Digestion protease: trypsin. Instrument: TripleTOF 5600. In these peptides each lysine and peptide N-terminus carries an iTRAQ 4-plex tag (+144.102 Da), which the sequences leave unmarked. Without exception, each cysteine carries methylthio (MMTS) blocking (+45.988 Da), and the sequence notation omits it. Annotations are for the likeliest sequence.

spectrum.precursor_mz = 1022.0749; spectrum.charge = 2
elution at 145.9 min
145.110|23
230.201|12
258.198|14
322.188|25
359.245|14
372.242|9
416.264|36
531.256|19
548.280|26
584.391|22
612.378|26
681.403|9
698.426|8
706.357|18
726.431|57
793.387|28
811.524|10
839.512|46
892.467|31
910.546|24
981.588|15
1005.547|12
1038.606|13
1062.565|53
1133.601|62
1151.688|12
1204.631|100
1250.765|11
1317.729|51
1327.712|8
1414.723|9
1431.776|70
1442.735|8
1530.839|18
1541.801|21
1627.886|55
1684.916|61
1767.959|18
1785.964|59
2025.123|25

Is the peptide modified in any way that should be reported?
No, none to report.

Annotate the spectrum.
322.19 y2+ +FR | 548.28 y4+ +PE | 706.36 y6+ +GT | 793.39 y7+ +S | 892.47 y8+ +V | 1005.55 y9+ +L | 1062.57 y10+ +G | 1133.60 y11+ +A | 1204.63 y12+ +A | 1317.73 y13+ +L | 1431.78 y14+ +N | 1530.84 y15+ +V | 1627.89 y16+ +P | 1684.92 y17+ +G | 1785.96 y18+ +T | 258.20 b1+ +I | 359.25 b2+ +T | 416.26 b3+ +G | 612.38 b5+ +PV | 726.43 b6+ +N | 839.51 b7+ +L | 910.55 b8+ +A | 981.59 b9+ +A | 1038.61 b10+ +G | 1151.69 b11+ +L | 1250.77 b12+ +V | 531.26 y4-NH3+ | 1414.72 y14-NH3+ | 1767.96 y18-H2O+ | 230.20 a1+ | 584.39 a5+ | 811.52 a7+ | 145.11 cleaved tag

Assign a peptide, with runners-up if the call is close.
ITGPVNLAAGLVSGTPEFR
Probability: 0.99
Runners-up: -

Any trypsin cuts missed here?
None present.

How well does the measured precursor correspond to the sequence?
Calculation gives m/z 1022.0714, hence an error of +3.4 ppm.